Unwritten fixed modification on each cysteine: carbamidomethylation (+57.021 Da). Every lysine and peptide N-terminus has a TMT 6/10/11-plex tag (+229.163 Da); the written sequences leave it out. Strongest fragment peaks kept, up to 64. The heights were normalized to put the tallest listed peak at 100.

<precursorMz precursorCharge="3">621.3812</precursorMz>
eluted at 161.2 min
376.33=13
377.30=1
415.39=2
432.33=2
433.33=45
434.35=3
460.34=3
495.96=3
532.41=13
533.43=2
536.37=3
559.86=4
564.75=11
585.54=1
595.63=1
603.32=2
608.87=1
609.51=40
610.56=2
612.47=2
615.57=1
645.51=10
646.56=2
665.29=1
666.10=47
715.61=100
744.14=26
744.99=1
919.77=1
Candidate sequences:
1) NVVMFVAQVLVGK	0.99
Mods: only the fixed ones; Molecular formula: C81[13C]8H150N18[15N]2O20S; Calculated monoisotopic mass: 1861.1265 Da; Precursor error: -2.5 ppm; Share of listed intensity explained: 91%; Bond coverage: 7 of 12; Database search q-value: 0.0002; Protein's organism: Homo sapiens; Order not fixed by the main ion series: N1-V6
Marked peaks:
376.33: y1 +K
433.33: y2 +G
532.41: y3 +V
645.51: y4 +L
460.34: b6++
495.96: b7++ +A
559.86: b8++ +Q
609.51: b9++ +V
666.10: b10++ +L
715.61: b11++ +V
744.14: b12++ +G
377.30: y1 13C
434.35: y2 13C
533.43: y3 13C
646.56: y4 13C

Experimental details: Sample species: Homo sapiens. Protein cleavage by trypsin. Run on Orbitrap Fusion Lumos, fragmented with CID. Low-resolution MS/MS; allow 0.5 m/z on fragment masses.